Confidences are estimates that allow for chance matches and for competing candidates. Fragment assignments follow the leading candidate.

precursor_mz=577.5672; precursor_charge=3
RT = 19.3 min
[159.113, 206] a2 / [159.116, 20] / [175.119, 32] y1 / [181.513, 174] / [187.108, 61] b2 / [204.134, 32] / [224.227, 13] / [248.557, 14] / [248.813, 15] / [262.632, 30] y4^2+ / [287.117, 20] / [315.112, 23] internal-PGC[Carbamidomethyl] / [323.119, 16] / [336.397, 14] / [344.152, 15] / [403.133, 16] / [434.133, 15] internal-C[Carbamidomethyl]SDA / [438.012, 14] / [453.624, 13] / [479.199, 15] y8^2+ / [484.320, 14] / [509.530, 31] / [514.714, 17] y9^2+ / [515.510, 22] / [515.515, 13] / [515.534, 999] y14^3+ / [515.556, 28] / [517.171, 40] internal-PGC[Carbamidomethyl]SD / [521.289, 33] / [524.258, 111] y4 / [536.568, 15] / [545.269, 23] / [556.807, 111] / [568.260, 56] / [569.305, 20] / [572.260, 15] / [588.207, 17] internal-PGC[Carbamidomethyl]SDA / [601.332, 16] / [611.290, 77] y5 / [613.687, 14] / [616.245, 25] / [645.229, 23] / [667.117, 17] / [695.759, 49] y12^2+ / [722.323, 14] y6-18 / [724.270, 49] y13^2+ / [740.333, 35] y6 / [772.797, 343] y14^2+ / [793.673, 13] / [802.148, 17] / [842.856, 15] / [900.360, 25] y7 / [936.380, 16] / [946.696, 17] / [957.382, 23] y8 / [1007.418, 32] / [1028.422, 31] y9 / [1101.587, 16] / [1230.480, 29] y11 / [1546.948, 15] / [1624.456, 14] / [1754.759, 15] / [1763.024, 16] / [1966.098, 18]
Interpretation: SVPGC[Carbamidomethyl]SDAGC[Carbamidomethyl]ESPHDR
Posterior probability: 0.99
Runners-up: none
Molecular formula: C66H103N23O28S2; Calculated mass: 1729.6784 Da; Error: +0.8 ppm; Share of listed intensity explained: 68%; Bonds covered: 11 of 15; Measured neutral mass: 1729.680 Da; Order not fixed by the main ion series: S1-V2, S6-D7, P13-D15

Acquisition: Sample origin: Chlamydomonas reinhardtii. Sample conditions: strain: CC-4422 (dhc1b-3, mt+); genotype: dhc1b-3 temperature-sensitive dynein-2 heavy chain mutant; material: cilia; treatment: 34 °C for 10 hours, in situ DSSO cross-linking; medium: Tris-acetate-phosphate (TAP); extract: DSSO cross-linked peptides, size exclusion chromatography fraction; fraction: SEC B12. Protein digestion was performed with trypsin. The measurements were made on Orbitrap Eclipse.